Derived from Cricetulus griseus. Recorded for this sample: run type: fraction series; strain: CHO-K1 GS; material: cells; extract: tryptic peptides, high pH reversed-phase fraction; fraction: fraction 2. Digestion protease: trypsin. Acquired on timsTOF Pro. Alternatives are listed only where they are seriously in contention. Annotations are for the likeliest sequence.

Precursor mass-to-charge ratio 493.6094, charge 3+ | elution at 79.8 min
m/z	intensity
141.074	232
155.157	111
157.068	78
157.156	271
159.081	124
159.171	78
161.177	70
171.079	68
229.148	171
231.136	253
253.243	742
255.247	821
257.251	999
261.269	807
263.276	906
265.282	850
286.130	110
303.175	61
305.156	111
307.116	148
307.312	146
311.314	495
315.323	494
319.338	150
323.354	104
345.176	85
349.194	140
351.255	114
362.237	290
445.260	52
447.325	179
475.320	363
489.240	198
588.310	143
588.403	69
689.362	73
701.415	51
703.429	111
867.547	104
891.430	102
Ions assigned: 303.175: y2+ +QR; 489.240: y4+ +GE; 588.310: y5+ +V; 689.362: y6+ +T; 345.176: y6++; 891.430: y8+ +DS; 362.237: b1+ +(tmtpro)-G; 475.320: b2+ +I; 588.403: b3+ +I; 703.429: b4+ +D; 447.325: a2+
Proposed peptide: (tmtpro)-GIIDSTVGEQR
Confidence: 99%
Could also be: -
Modifications: a TMTpro tag on the N-terminus | Chemical formula: C56[13C]7H108N16[15N]2O22 | Calculated monoisotopic mass: 1477.8061 Da | Intensity explained: 16% | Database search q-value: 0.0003 | Precursor neutral mass: 1477.806 Da | Order taken from the database: G8-E9, Q10-R11